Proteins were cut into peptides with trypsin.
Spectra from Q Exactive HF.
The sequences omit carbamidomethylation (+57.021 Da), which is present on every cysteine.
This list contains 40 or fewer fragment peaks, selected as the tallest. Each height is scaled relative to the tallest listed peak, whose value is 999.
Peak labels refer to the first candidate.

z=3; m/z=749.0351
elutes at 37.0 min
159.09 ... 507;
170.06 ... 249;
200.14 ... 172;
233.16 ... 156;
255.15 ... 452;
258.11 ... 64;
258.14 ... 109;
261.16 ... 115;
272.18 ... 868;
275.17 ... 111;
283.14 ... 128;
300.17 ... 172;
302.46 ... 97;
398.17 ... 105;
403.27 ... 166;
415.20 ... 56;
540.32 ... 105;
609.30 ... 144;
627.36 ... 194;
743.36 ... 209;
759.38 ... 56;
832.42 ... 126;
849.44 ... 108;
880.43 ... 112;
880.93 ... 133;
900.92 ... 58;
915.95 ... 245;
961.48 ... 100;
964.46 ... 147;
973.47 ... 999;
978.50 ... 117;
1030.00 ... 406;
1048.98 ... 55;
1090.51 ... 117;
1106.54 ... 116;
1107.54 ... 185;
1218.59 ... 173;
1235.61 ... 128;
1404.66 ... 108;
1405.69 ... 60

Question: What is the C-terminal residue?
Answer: Lysine, K.

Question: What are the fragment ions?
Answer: imm W at 159.09, y2-NH3 at 258.14, a2 at 272.18, y2 at 275.17, b2 at 300.17, y3 at 403.27, b3 at 415.20, y4 at 540.32, precursor-NH3^3+ at 743.36, y12^2+ at 759.38, y6 at 832.42, y14^2+ at 880.43, y14^2+ isotope at 880.93, y15^2+ at 915.95, y7 at 961.48, y16-H2O^2+ at 964.46, y16^2+ at 973.47, y17^2+ at 1030.00, y8 at 1090.51, y9 at 1218.59, y11 at 1404.66

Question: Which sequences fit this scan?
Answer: WLDANQLADKEEYEHKQK 99%

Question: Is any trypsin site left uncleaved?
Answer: 2, on the C-terminal side of K10 and K16.

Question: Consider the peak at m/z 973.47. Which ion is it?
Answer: Ion: y16^2+. m/z: 973.47. Corresponds to the last 16 residues (DANQLADKEEYEHKQK), charge 2+.

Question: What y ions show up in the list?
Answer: y2, y3, y4, y6, y7, y8, y9, y11, y12, y14, y15, y16 and y17.